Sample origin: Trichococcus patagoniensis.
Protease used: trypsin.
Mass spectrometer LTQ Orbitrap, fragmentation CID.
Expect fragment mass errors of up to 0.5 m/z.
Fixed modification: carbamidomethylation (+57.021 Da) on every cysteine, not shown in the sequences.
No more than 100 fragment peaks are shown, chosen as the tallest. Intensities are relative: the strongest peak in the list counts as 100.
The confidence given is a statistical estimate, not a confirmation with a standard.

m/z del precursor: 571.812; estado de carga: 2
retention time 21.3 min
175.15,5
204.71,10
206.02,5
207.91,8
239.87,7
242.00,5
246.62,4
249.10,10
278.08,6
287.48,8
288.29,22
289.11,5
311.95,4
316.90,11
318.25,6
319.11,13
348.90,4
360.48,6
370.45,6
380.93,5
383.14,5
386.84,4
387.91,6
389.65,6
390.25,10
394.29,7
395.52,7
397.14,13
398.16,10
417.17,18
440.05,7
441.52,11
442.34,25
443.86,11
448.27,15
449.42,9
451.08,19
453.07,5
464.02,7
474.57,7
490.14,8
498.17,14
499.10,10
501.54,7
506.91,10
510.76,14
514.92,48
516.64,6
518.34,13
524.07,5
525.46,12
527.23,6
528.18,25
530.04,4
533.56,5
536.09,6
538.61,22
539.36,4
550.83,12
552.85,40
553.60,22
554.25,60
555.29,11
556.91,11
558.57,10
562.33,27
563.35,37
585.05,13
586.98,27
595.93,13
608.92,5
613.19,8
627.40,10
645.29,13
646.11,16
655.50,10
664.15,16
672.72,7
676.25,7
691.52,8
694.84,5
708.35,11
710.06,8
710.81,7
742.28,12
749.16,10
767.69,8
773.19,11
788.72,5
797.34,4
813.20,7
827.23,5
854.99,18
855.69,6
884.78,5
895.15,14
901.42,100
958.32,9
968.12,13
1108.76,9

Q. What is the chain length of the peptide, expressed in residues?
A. Number of residues: 9.

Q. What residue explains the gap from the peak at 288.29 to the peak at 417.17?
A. Delta = 128.88; match: glutamate (E) (residue mass 129.04).

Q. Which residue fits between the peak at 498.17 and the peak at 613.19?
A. Gap of 115.02 observed, consistent with residue mass 115.03 for aspartate (D).

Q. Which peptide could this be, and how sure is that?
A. LQQQDIELR (0.99)

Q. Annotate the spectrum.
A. {"175.15": "y1", "288.29": "y2", "417.17": "y3", "645.29": "y5", "901.42": "y7", "514.92": "y8++", "242.00": "b2", "498.17": "b4", "613.19": "b5", "708.35": "b6-H2O"}

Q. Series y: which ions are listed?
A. y1, y2, y3, y5, y7 and y8.

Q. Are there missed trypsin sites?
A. Zero missed sites.

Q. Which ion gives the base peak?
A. m/z 901.42 represents y7, namely the last 7 residues (QQDIELR), charge 1+.